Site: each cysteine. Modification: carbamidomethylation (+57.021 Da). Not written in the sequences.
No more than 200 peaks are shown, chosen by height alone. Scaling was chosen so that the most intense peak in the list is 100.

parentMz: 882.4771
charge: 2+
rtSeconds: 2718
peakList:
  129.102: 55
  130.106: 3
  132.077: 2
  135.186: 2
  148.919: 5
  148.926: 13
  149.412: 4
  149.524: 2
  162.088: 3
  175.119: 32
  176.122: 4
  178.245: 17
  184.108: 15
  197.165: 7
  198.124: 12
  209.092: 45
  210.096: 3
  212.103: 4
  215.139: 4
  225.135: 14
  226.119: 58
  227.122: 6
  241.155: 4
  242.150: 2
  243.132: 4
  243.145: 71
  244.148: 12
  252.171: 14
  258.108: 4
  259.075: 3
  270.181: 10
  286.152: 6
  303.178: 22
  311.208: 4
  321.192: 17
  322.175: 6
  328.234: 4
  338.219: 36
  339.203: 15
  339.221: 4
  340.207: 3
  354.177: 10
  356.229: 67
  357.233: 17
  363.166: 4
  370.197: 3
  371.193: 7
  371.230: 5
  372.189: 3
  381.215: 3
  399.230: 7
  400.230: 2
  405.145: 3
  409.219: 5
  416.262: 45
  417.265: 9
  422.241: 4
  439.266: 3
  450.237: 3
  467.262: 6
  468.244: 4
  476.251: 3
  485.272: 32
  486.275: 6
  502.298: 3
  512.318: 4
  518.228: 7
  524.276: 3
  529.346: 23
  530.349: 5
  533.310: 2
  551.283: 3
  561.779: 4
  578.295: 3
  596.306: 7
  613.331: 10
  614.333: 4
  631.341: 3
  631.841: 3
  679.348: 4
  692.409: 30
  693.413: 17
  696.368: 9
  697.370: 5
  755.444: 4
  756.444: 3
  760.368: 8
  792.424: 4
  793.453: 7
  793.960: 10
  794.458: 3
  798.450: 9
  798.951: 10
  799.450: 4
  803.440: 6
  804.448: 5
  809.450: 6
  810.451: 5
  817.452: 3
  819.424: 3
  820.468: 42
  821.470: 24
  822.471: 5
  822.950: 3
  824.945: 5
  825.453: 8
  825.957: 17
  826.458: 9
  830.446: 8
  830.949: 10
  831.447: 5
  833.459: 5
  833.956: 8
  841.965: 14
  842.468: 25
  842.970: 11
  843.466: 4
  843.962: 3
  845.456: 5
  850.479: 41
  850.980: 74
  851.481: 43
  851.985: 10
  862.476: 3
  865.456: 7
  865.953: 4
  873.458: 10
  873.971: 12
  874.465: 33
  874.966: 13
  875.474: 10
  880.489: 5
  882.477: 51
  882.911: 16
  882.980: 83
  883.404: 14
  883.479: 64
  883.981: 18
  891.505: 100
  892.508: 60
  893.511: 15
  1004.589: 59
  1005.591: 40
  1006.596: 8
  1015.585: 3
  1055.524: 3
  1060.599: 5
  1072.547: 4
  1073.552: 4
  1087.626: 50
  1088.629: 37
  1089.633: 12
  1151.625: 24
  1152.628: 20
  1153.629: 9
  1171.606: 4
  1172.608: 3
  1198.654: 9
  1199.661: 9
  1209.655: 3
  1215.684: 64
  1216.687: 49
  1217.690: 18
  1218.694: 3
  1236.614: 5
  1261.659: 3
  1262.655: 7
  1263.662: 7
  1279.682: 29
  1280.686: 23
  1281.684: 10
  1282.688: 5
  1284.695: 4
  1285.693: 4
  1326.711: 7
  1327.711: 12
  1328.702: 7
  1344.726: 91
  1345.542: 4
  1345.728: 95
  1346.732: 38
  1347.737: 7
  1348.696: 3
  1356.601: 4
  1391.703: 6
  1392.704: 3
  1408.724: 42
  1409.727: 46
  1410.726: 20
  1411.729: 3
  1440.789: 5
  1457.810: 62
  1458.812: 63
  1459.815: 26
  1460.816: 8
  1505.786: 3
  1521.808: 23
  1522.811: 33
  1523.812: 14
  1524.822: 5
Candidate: NKLEQM[Oxidation]IAQYILQR
Match confidence: 0.99
Chemical formula: C77H130N22O23S; Calculated mass: 1762.9400 Da; Precursor error: -0.2 ppm; Share of listed intensity explained: 79%; Backbone bonds with an ion: 13 of 13; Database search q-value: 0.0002; Protein match: Probable GTP-binding protein EngB (engB, A0A2D3LMQ0); Organism: Prevotella intermedia; Neutral mass: 1762.940 Da; Residues the ladder does not order: none
Assigned peaks:
175.119  y1
176.122  y1 M+1
215.139  int. LE-CO
225.135  b2-H2O
226.119  b2-NH3
227.122  b2-NH3 M+1
242.150  int. LQ
243.132  int. LE
243.145  b2
244.148  b2 M+1
258.108  int. EQ
286.152  y2-NH3
303.178  y2
328.234  a3
338.219  b3-H2O
339.203  b3-NH3
339.221  b3-H2O M+1
340.207  b3-NH3 M+1
356.229  b3
357.233  b3 M+1
363.166  int. AQY
371.193  int. LEQ
371.230  int. KLE
405.145  int. EQM[Oxidation]
416.262  y3
417.265  y3 M+1
467.262  b4-H2O
468.244  b4-NH3
476.251  int. IAQY
485.272  b4
486.275  b4 M+1
512.318  y4-NH3
518.228  int. LEQM[Oxidation]
529.346  y4
530.349  y4 M+1
596.306  b5-NH3
613.331  b5
614.333  b5 M+1
692.409  y5
693.413  y5 M+1
696.368  b6-CH4SO
697.370  b6-CH4SO M+1
760.368  b6
793.453  y13-CH4SO++
793.960  y13-CH4SO++ M+1
794.458  y13-CH4SO++ M+2
803.440  y6-NH3
804.448  y6-NH3 M+1
809.450  b7-CH4SO
810.451  b7-CH4SO M+1
820.468  y6
821.470  y6 M+1
822.471  y6 M+2
825.453  y13++
845.456  a7
850.479  precursor-CH4SO++
850.980  precursor-CH4SO++ M+1
851.481  precursor-CH4SO++ M+2
851.985  precursor-CH4SO++ M+3
873.458  b7
873.971  precursor-NH3++
880.489  b8-CH4SO
882.477  precursor++
882.980  precursor++ M+1
883.479  precursor++ M+2
883.981  precursor++ M+3
891.505  y7
892.508  y7 M+1
893.511  y7 M+2
1004.589  y8
1005.591  y8 M+1
1006.596  y8 M+2
1055.524  b9-NH3
1072.547  b9
1073.552  b9 M+1
1087.626  y9-CH4SO
1088.629  y9-CH4SO M+1
1089.633  y9-CH4SO M+2
1151.625  y9
1152.628  y9 M+1
1153.629  y9 M+2
1171.606  b10-CH4SO
1172.608  b10-CH4SO M+1
1215.684  y10-CH4SO
1216.687  y10-CH4SO M+1
1217.690  y10-CH4SO M+2
1218.694  y10-CH4SO M+3
1262.655  y10-NH3
1263.662  y10-NH3 M+1
1279.682  y10
1280.686  y10 M+1
1281.684  y10 M+2
1282.688  y10 M+3
1284.695  b11-CH4SO
1285.693  b11-CH4SO M+1
1344.726  y11-CH4SO
1345.728  y11-CH4SO M+1
1346.732  y11-CH4SO M+2
1347.737  y11-CH4SO M+3
1348.696  b11
1391.703  y11-NH3
1392.704  y11-NH3 M+1
1408.724  y11
1409.727  y11 M+1
1410.726  y11 M+2
1411.729  y11 M+3
1457.810  y12-CH4SO
1458.812  y12-CH4SO M+1
1459.815  y12-CH4SO M+2
1460.816  y12-CH4SO M+3
1521.808  y12
1522.811  y12 M+1
1523.812  y12 M+2
1524.822  y12 M+3

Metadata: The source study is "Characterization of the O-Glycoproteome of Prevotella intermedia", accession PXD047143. The biological source of the sample is Prevotella intermedia ATCC 25611 = DSM 20706. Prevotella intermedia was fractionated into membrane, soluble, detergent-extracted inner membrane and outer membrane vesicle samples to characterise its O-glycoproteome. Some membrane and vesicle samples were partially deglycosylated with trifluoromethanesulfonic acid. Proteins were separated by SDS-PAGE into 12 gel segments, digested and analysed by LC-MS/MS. Experimental condition: strain: ATCC 25611. Proteins were proteolysed with trypsin. Spectra from Orbitrap Fusion Lumos, fragmentation method HCD.